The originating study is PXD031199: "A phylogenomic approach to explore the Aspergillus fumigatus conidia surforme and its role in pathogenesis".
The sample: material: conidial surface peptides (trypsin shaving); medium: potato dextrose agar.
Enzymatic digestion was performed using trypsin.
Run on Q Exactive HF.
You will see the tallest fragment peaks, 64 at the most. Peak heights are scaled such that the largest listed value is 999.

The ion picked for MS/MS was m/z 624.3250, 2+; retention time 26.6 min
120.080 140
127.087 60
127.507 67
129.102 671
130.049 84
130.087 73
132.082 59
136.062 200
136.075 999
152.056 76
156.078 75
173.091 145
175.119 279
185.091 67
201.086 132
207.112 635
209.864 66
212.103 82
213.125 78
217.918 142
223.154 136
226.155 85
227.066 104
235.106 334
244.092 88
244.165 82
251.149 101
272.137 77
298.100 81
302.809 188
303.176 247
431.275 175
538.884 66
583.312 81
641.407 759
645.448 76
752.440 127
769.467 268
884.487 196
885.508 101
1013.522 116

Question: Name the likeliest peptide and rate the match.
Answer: {"YAEDQPLKGAR": "99%"}

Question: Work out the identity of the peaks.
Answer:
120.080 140 none
127.087 60 none
127.507 67 none
129.102 671 none
130.049 84 none
130.087 73 none
132.082 59 none
136.062 200 none
136.075 999 imm Y
152.056 76 none
156.078 75 none
173.091 145 int(AE-CO)
175.119 279 y1
185.091 67 none
201.086 132 int(AE)
207.112 635 a2
209.864 66 none
212.103 82 none
213.125 78 none
217.918 142 none
223.154 136 none
226.155 85 none
227.066 104 none
235.106 334 b2
244.092 88 int(DQ)
244.165 82 none
251.149 101 none
272.137 77 none
298.100 81 none
302.809 188 none
303.176 247 y3
431.275 175 y4
538.884 66 none
583.312 81 none
641.407 759 y6
645.448 76 none
752.440 127 y7-NH3
769.467 268 y7
884.487 196 y8
885.508 101 none
1013.522 116 y9

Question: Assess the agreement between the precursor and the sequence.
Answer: By calculation the m/z is 624.3226, which means an error of +3.9 ppm.